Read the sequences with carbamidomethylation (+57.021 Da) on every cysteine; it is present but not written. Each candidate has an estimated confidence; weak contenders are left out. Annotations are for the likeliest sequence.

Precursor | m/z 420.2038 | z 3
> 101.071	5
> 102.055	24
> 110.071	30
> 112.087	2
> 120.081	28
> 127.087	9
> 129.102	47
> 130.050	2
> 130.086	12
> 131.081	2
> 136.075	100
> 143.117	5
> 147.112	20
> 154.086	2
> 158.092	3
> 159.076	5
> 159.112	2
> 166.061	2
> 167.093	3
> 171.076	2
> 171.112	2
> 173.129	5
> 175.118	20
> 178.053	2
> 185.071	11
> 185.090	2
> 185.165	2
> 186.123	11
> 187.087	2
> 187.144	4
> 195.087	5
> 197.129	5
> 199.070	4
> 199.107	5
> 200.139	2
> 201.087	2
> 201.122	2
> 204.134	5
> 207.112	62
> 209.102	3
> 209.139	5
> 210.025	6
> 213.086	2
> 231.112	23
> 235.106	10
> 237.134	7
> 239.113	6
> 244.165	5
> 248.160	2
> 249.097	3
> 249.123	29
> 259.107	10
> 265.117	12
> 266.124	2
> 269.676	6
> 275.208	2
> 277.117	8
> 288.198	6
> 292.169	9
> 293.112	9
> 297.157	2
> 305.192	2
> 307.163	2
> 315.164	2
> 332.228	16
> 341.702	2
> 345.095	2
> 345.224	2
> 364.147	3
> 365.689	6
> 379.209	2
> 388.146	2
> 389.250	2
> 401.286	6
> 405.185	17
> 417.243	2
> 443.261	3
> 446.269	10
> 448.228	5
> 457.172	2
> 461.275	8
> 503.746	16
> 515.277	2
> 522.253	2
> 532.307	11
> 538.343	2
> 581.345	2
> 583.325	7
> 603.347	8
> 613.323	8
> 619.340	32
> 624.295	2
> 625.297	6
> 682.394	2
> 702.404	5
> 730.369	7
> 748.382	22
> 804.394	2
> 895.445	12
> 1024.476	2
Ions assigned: y1+ = 147.11, y2+ = 275.21, y3+ = 332.23, y4+ = 461.28, y5+ = 532.31, y6+ = 619.34, y7+ = 748.38, y8+ = 895.45, y8++ = 448.23, b2+ = 235.11, b3+ = 364.15, y1-H2O+ = 129.10, y1-NH3+ = 130.09, y4-H2O+ = 443.26, y5-NH3+ = 515.28, y7-H2O+ = 730.37, y7-H2O++ = 365.69, y9-H2O++ = 503.75, a2+ = 207.11, internal SA-CO = 131.08, internal SA = 159.08, internal GK = 186.12, internal AE = 201.09, internal EF-CO = 249.12, internal EF-H2O = 259.11, internal YE-CO = 265.12, internal EF = 277.12, internal YE = 293.11, internal EGK-H2O = 297.16, internal EGK = 315.16, Imm-E = 102.06, Imm-F = 120.08, Imm-Y = 136.08
Candidate peptides:
1. AYEFESAEGKK, 99%
Modified residues: none | Molecular formula: C56H83N13O20 | Theoretical neutral mass: 1257.5877 Da | Error: +1.5 ppm | Explained intensity: 62% | Protein match: DUF899 domain-containing protein (RAM_12685, A0A9R0NUP4) | Location: 50-60 | Observed mass: 1257.590 Da | Order taken from the database: A1-Y2

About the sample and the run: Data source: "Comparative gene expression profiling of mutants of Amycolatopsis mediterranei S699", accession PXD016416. The sample was sourced from Amycolatopsis mediterranei S699. Experimental condition: material: cells. Protein cleavage by trypsin. Measurements were performed with Q Exactive as the instrument.